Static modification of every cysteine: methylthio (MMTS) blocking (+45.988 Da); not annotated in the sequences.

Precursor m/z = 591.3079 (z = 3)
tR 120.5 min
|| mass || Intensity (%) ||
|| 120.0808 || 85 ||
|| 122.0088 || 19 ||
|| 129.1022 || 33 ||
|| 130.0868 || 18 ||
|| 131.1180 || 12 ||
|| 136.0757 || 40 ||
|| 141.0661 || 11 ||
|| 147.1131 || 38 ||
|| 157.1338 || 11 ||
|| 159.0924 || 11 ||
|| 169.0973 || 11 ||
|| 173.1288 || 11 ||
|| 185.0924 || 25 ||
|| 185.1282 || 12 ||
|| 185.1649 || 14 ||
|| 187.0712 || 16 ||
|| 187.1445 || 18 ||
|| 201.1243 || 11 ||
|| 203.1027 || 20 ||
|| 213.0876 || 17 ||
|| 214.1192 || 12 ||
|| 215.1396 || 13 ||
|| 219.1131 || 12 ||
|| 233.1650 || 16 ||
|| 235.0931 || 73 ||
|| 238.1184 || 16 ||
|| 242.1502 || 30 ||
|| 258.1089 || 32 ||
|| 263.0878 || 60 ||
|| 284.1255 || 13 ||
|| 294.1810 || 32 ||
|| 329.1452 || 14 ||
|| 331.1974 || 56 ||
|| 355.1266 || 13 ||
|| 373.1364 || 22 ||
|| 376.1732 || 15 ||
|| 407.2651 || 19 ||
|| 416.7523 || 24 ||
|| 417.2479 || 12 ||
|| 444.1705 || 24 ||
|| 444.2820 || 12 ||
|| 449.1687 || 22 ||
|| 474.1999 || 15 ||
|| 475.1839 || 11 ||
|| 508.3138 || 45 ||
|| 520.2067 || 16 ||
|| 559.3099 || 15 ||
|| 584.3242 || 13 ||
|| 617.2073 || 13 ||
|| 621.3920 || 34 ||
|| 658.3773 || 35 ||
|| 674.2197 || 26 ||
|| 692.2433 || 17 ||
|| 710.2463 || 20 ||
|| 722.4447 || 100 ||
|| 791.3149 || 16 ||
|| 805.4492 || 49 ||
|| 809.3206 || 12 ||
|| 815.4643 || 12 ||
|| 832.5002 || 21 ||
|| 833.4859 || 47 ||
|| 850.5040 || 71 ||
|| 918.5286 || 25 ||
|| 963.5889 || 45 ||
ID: ETACTTGVLQTLTLFK
Probability: 99%
Next best: none in contention
Modified residues: only the fixed ones
Chemical formula: C77H130N18O25S2
Monoisotopic mass: 1770.8896 Da
Share of listed intensity explained: 44%
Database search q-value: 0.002
Protein: Aspartyl aminopeptidase (Dnpep, A6JW17)
Protein positions: 449-464
Species: Rattus norvegicus
Residues the ladder does not order: E1-G7
Peaks accounted for:
- immonium F, 120.0808
- y1-18, 129.1022
- y1-17, 130.0868
- y1, 147.1131
- TL-28 internal, 187.1445
- a2, 203.1027
- b2-18, 213.0876
- TL internal, 215.1396
- LQ internal, 242.1502
- b3-18, 284.1255
- y2, 294.1810
- y3, 407.2651
- y7-18^2, 416.7523
- y4, 508.3138
- y5, 621.3920
- b7-18, 692.2433
- b7, 710.2463
- y6, 722.4447
- b8, 809.3206
- y7-18, 832.5002
- y7, 850.5040
- y8, 963.5889

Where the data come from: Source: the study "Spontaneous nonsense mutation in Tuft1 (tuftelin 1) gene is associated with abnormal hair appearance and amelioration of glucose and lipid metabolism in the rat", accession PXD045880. Derived from Rattus norvegicus. Liver powder solubilised in 1% SDS, reduced with TCEP, alkylated with MMTS, SP4 cleanup, Lys-C/trypsin digestion, C18 desalting; 50 cm C18 nanoLC, 120 min gradient, Orbitrap Exploris 480 DDA with FAIMS (-40/-60 V). Sample details: strain: BXH6 recombinant inbred; material: liver; genotype: wild type. Protein cleavage by trypsin. Spectra were acquired by HCD fragmentation; the instrument was Orbitrap Exploris 480.